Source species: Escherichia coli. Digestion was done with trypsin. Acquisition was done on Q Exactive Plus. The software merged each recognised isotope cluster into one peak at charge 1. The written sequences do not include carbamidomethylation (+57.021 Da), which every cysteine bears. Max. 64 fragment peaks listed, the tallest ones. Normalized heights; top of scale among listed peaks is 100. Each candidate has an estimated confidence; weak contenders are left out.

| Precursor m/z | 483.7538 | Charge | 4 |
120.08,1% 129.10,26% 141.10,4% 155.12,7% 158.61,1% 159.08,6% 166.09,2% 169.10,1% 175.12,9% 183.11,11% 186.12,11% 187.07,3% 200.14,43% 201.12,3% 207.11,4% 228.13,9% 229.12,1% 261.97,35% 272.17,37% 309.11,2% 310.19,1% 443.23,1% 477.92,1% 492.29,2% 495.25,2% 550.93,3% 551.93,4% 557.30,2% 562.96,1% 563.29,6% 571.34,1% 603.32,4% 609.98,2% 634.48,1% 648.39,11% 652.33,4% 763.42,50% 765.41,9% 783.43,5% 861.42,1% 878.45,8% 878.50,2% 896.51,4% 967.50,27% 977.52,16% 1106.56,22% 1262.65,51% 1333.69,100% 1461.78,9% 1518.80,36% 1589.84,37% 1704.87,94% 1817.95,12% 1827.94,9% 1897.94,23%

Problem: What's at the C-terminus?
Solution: Arginine, symbol R.

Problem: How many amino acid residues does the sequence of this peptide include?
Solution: 18 residues.

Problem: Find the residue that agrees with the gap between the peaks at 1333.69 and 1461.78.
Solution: The residue matching the gap of 128.09 is lysine (K), residue mass 128.09.

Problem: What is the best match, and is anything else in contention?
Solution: NLDAGKAGVEVDDRGFIR
Posterior probability: 99%

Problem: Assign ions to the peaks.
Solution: {"120.08": "imm. F", "159.08": "internal DA-CO", "175.12": "y1", "186.12": "internal GK", "187.07": "internal DA", "200.14": "a2", "201.12": "internal LD-CO", "228.13": "b2", "229.12": "internal LD", "603.32": "y10(2+)", "648.39": "y5", "763.42": "y6", "861.42": "y7-NH3", "878.45": "y7", "977.52": "y8", "1106.56": "y9", "1262.65": "y11", "1333.69": "y12", "1461.78": "y13", "1518.80": "y14", "1589.84": "y15", "1704.87": "y16", "1817.95": "y17"}

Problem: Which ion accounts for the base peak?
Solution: m/z 1333.69: y12, the last 12 residues (AGVEVDDRGFIR), charge 1+.

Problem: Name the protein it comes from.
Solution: Dihydrolipoyl dehydrogenase (lpdA, P0A9P2), residues 279 to 296.